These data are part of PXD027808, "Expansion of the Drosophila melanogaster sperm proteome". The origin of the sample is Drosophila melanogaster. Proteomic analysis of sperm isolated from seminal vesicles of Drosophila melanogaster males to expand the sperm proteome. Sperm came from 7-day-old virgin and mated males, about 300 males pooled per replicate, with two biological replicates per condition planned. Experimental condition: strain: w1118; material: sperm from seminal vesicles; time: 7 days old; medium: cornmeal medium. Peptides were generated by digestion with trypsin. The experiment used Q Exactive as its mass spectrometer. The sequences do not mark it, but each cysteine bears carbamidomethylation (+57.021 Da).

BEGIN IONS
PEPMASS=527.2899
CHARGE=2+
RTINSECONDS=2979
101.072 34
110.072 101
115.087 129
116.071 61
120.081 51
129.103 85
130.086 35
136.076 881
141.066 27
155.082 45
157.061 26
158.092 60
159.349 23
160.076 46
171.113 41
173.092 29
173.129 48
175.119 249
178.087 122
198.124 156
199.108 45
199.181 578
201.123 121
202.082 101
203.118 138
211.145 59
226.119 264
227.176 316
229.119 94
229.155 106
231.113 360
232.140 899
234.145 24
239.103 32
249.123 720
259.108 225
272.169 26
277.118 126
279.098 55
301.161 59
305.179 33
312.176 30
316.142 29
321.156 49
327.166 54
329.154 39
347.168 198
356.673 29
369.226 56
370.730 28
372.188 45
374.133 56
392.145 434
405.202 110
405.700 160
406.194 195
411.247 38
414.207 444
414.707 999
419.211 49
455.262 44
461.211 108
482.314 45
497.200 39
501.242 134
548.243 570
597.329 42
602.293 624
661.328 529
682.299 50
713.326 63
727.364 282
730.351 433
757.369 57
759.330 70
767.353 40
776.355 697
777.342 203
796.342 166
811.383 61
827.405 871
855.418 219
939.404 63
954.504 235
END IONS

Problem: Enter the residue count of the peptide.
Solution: 8 amino acid residues.

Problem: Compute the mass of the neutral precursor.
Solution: 1052.565 Da; that is (m/z − 1.00728) times 2.

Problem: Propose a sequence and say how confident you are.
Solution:
1. LLPQTYYR	0.98

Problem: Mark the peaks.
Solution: 136.076 immonium Y | 827.405 y6 | 602.293 y4 | 199.181 a2 | 414.207 y6^2 | 730.351 y5 | 227.176 b2 | 175.119 y1 | 501.242 y3 | 405.202 y6-H2O^2 | 713.326 y5-NH3 | 158.092 y1-NH3 | 327.166 int PQT | 321.156 y2-NH3 | 101.072 immonium Q | 356.673 y5-H2O^2